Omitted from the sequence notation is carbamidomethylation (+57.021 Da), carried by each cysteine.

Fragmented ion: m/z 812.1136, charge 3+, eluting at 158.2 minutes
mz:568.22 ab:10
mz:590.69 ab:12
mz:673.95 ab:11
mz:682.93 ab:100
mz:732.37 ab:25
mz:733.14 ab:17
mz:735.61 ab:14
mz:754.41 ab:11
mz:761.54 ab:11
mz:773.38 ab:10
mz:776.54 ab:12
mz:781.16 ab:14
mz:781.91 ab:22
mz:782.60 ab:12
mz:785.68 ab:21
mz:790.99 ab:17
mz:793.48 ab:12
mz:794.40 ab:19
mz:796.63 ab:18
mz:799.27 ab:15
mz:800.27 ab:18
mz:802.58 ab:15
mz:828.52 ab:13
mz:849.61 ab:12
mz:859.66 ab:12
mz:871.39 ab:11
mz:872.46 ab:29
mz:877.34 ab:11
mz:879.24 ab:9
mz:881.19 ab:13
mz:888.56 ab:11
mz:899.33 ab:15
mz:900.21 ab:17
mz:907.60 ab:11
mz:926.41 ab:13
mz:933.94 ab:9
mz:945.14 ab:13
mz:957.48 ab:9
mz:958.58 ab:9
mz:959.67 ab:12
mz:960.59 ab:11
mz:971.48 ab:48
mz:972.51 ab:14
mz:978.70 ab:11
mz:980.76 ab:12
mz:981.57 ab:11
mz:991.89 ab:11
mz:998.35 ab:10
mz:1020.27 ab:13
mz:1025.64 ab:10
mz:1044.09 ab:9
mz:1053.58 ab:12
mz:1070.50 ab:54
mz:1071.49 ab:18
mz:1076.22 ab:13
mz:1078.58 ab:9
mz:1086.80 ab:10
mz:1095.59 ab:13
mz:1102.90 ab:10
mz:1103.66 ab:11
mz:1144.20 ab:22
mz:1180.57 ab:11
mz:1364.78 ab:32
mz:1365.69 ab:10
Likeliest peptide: AVIFDLGGVVVPSPLAAFIEYEK
Match confidence: 99%
Mods: none | Mass error: -0.2 ppm | Cleavages seen: 11 of 22 | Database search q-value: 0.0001 | Residues the ladder does not order: A1-I3, F4-D5, P12-S13, P14-A16, F18-I19, E20-K23
Ions assigned: 568.22 [y_4], 828.52 [y_6], 899.33 [y_7], 1180.57 [y_10], 1364.78 [y_12], 682.93 [y_12++], 732.37 [y_13++], 781.91 [y_14++], 888.56 [y_17++], 945.14 [y_18++], 1076.22 [y_20++], 773.38 [b_8], 872.46 [b_9], 971.48 [b_10], 1070.50 [b_11], 933.94 [b_19++], 972.51 [b_10 isotope], 1071.49 [b_11 isotope], 1365.69 [y_12 isotope]

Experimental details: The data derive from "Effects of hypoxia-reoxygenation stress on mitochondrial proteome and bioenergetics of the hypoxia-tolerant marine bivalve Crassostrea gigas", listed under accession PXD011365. Species of origin: Magallana gigas. The protein sample was treated with trypsin for digestion. The method of fragmentation was CID. MS2 resolution: low (0.5 m/z tolerance).